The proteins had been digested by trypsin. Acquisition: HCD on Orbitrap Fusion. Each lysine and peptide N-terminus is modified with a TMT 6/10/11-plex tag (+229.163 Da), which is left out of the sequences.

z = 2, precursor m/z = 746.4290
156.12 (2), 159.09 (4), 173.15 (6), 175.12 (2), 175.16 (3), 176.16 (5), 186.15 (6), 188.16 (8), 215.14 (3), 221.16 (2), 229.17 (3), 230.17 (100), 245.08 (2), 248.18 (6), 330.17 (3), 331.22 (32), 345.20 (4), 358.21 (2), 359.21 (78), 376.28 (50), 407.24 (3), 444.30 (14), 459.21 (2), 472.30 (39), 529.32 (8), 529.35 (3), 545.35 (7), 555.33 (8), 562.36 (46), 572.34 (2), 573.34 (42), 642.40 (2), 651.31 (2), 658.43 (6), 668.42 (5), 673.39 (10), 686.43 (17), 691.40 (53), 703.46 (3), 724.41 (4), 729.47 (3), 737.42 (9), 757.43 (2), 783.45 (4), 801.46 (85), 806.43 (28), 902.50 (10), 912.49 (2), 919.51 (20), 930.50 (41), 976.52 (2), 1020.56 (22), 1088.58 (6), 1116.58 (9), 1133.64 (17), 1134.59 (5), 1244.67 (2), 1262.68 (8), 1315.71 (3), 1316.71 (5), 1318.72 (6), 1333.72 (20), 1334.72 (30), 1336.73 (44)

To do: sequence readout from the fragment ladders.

A precursor at m/z 746.4290 with charge 2+ means a neutral mass of 1490.843 Da.

In the y series, reading runs from the C-terminus and begins at water plus a proton (19.018):
y1 376.28: +357.26 = K(+229.16)
y2 562.36: +186.08 = W
y3 691.40: +129.04 = E
y4 806.43: +115.03 = D
y5 919.51: +113.08 = L/I
y6 1020.56: +101.05 = T
y7 1133.64: +113.08 = L/I
From the last y ion to the whole peptide (MH+): 358.21 = E with the terminal +229.16

b ions in order from the N-terminus, measured from a proton (1.007):
b1 359.21: +358.20 = E with the terminal +229.16
b2 472.30: +113.09 = L/I
b3 573.34: +101.04 = T
b4 686.43: +113.09 = L/I
b5 801.46: +115.03 = D
b6 930.50: +129.04 = E
b7 1116.58: +186.08 = W
From: last b ion; to: whole peptide (MH+ - H2O); difference: 357.26 = K(+229.16)

The match is the peptide ELTLDEWK. Its calculated mass is 1490.839 Da. The ladders do not distinguish L from I.

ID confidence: 99%
Assigned peaks:
ion	m/z
tag ion	230.17
b5	801.46
b1	359.21
y3	691.40
y1	376.28
y2	562.36
b3	573.34
b6	930.50
b2	472.30
a1	331.22
y4	806.43
y6	1020.56
y5	919.51
b4	686.43
y7	1133.64
a2	444.30
y3-H2O	673.39
a6	902.50
prec-H2O++	737.42
b7	1116.58
b3-H2O	555.33
a3	545.35
a7	1088.58
a4	658.43
b4-H2O	668.42
immonium W	159.09
b5-H2O	783.45
int LT	215.14
int TLD	330.17
b6-H2O	912.49
int TLDE	459.21
int DE	245.08